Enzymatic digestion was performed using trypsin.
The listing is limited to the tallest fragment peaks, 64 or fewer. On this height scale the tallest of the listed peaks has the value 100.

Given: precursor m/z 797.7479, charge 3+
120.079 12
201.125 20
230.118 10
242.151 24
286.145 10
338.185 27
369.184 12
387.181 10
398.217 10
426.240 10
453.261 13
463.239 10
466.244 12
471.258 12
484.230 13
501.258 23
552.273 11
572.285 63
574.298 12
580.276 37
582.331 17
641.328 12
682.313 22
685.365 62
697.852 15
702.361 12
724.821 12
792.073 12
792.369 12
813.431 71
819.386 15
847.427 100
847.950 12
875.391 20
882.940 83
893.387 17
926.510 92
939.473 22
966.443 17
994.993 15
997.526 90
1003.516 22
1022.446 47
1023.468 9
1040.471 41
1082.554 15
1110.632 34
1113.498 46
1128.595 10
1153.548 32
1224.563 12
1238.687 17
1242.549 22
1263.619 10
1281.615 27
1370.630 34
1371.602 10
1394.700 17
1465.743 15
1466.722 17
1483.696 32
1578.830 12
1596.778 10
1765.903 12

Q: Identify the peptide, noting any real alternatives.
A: EEALHPDTFIQLALQLAYYR
Conf.: 0.99

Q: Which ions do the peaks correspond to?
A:
926.510,y(7)
813.431,y(6)
572.285,y(4)
685.365,y(5)
1022.446,b(9)-H2O
1040.471,b(9)
580.276,b(5)
1110.632,y(9)
1153.548,b(10)
1281.615,b(11)
338.185,y(2)
242.151,internal IQ
875.391,b(8)-H2O
893.387,b(8)
1238.687,y(10)
1394.700,b(12)
1465.743,b(13)
697.852,b(12)++
792.073,precursor-NH3+++
1578.830,b(14)
120.079,Imm-F
1263.619,b(11)-H2O

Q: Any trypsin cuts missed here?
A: No missed sites.

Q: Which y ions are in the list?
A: y2, y4, y5, y6, y7, y9 and y10.

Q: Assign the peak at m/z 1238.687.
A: m/z 1238.687 = y(10); the last 10 residues (QLALQLAYYR), charge 1+.